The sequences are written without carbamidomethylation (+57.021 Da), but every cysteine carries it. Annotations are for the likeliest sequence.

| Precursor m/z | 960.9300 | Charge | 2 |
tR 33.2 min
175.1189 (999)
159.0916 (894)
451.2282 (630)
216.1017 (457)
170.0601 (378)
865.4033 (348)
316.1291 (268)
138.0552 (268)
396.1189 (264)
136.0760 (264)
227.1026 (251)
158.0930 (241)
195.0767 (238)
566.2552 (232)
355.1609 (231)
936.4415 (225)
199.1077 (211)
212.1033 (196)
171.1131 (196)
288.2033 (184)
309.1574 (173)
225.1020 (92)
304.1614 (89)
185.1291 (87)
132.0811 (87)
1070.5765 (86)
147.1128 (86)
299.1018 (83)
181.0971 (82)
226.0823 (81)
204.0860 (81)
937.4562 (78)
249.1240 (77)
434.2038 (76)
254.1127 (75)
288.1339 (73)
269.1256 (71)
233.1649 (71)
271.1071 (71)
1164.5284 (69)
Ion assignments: 175.1189: y1 +R, 304.1614: y2 +E, 451.2282: y3 +F, 566.2552: y4 +D, 865.4033: y7 +GLE, 936.4415: y8 +A, 1164.5284: y10 +NN, 316.1291: b2 +WE, 158.0930: y1-NH3, 434.2038: y3-NH3, 288.1339: a2, 171.1131: internal-GL, 181.0971: internal-PT-H2O, 199.1077: internal-PT, 212.1033: internal-NP, 159.0916: imm W
Sequence: WENPTQNNAGLEDFER picked at isotope +1, probability 85%
Elemental formula: C82H118N24O30 | Theoretical neutral mass: 1918.8446 Da | Organism: Homo sapiens

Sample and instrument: The origin of the sample is Homo sapiens. Conditions of this sample: material: urinary exosomes. Digestion protease: trypsin. Fragmentation used: HCD.